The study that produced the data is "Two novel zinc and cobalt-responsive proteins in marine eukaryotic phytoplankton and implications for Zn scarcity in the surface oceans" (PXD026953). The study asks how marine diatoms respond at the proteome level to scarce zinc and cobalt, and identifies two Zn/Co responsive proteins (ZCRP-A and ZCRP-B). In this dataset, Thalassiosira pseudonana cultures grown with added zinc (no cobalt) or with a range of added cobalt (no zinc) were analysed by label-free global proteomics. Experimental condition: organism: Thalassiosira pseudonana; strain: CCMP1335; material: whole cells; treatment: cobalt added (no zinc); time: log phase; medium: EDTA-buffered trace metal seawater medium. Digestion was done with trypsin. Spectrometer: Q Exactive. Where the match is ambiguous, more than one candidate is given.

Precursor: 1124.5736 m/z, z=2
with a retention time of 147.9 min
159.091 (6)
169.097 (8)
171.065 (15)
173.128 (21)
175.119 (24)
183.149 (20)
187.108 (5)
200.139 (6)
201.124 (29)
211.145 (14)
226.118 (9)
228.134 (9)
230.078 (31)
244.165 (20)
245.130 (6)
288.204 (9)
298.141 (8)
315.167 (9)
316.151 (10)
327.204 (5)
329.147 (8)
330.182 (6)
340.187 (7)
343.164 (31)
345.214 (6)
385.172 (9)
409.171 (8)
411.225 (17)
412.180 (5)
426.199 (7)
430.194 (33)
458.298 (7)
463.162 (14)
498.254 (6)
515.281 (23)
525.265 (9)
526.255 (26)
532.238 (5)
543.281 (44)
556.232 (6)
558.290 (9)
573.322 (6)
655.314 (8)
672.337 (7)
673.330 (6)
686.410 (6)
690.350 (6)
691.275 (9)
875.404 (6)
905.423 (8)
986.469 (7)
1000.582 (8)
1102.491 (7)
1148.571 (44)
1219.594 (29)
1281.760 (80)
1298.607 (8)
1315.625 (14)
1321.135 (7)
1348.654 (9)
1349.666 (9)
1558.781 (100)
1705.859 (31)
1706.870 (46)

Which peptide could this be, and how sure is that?
TVDNIFPLEAPFCDIDLTPK
Reliability: 90%
Other contenders: none in contention

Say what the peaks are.
169.10: AP internal; 173.13: a2; 183.15: PL-CO internal; 200.14: NI-CO internal; 201.12: b2; 211.15: PL internal; 228.13: NI internal; 230.08: DN internal; 244.17: y2; 245.13: FP internal; 298.14: b3-H2O; 316.15: b3; 327.20: y3-H2O; 329.15: VDN internal; 340.19: PLE internal; 343.16: DNI internal; 345.21: y3; 411.23: PLEA internal; 412.18: b4-H2O; 430.19: b4; 458.30: y4; 463.16: PFCD internal; 515.28: a5; 525.27: b5-H2O; 526.26: b5-NH3; 543.28: b5; 573.32: y5; 672.34: b6-H2O; 673.33: b6-NH3; 686.41: y6; 690.35: b6; 691.28: PFCDID internal; 1148.57: y10; 1219.59: y11; 1348.65: y12; 1349.67: y12 13C; 1558.78: y14; 1705.86: y15; 1706.87: y15 13C

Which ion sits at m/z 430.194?
It is b4 at m/z 430.194: the first 4 residues (TVDN), charge 1+.

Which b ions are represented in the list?
b2, b3, b4, b5 and b6.

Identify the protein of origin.
Solute-binding protein family 5 domain-containing protein (THAPSDRAFT_bd938, B8LEL7, Thalassiosira pseudonana), residues 539 to 558.

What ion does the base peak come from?
m/z 1558.781: y14, the last 14 residues (PLEAPFCDIDLTPK), charge 1+.